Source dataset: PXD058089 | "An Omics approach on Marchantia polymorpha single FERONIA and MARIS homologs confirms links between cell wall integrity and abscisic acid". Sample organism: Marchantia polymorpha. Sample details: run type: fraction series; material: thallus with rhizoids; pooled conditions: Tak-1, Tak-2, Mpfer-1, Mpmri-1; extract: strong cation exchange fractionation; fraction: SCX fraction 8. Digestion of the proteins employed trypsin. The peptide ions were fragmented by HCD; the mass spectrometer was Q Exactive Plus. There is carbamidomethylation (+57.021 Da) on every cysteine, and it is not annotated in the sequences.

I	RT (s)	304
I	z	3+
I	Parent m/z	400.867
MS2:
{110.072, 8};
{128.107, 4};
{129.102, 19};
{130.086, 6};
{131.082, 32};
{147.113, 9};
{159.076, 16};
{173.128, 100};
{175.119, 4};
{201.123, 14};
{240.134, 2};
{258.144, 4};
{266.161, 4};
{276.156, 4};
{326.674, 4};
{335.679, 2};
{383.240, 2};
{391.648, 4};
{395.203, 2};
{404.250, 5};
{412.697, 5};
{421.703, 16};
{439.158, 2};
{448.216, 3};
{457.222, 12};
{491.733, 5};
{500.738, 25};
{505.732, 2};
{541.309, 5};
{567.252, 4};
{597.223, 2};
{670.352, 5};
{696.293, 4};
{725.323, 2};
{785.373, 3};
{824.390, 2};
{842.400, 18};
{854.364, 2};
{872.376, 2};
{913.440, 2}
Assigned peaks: 147.113 y1, 276.156 y2, 404.250 y3, 541.309 y4, 670.352 y5, 335.679 y5^2, 785.373 y6, 842.400 y7, 421.703 y7^2, 913.440 y8, 457.222 y8^2, 500.738 y9^2, 201.123 b2, 129.102 y1-H2O, 130.086 y1-NH3, 258.144 y2-H2O, 326.674 y5-H2O^2, 824.390 y7-H2O, 412.697 y7-H2O^2, 448.216 y8-H2O^2, 491.733 y9-H2O^2, 173.128 a2, 131.082 SA-CO internal, 159.076 SA internal, 266.161 HK internal, 395.203 EHK internal, 439.158 GDEH internal, 110.072 imm(H)
ID: SLSAGDEHKEK
Probability correct: 0.99
Next best: none close
PTMs: none
Molecular formula: C49H81N15O20
Explained intensity: 91%
Organism: Marchantia polymorpha
Observed mass: 1199.579 Da
Residues whose order the peaks leave open: S1-L2